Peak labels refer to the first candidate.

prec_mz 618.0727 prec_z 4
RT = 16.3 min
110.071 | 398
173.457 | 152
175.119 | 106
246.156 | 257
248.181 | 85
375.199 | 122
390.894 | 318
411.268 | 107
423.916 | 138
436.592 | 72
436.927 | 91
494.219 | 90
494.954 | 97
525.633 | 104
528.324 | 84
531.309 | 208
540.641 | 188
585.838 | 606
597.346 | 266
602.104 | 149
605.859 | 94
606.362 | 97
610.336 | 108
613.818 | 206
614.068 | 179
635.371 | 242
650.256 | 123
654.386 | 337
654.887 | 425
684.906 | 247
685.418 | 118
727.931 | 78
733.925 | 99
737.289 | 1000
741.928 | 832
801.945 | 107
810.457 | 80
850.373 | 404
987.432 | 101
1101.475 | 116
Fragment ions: y1 = 175.119 | y2 = 246.156 | y3 = 375.199 | y5 = 650.256 | y6 = 737.289 | y7 = 850.373 | y8 = 987.432 | y8++ = 494.219 | y9 = 1101.475 | b3++ = 411.268 | b5++ = 528.324 | b6++ = 585.838 | b6+++ = 390.894 | b7++ = 635.371 | b7+++ = 423.916 | b8++ = 684.906 | b9++ = 741.928 | b9+++ = 494.954 | b10++ = 810.457 | b10+++ = 540.641 | b10-NH3++ = 801.945 | precursor-NH3++++ = 613.818 | imm. H = 110.071 | precursor-NH3++++ iso1 = 614.068
Suggested sequence: [+229.1629]-AK[+229.1629]YPHDVVNHLSC[+57.0215]DEAR 99%
PTMs: a TMT 6/10/11-plex tag on the N-terminus, a TMT 6/10/11-plex tag on K2 and carbamidomethylation on C13; Molecular formula: C101[13C]8H171N29[15N]2O32S; Precursor mass error: -0.8 ppm; Explained intensity: 71%; Bond coverage: 12 of 16; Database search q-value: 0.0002; Source protein: Sperm acrosome-associated protein 9 (SPACA9, Q96E40); Protein's organism: Homo sapiens; Precursor neutral mass: 2468.262 Da; Stretches of unproven order: A1-Y3, P4-H5, C13-D14

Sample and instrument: The material is from Homo sapiens. Conditions of this sample: material: sperm from semen; clinical group: normal. Enzyme used for proteolysis: trypsin. Spectra from Orbitrap Fusion, fragmentation method HCD.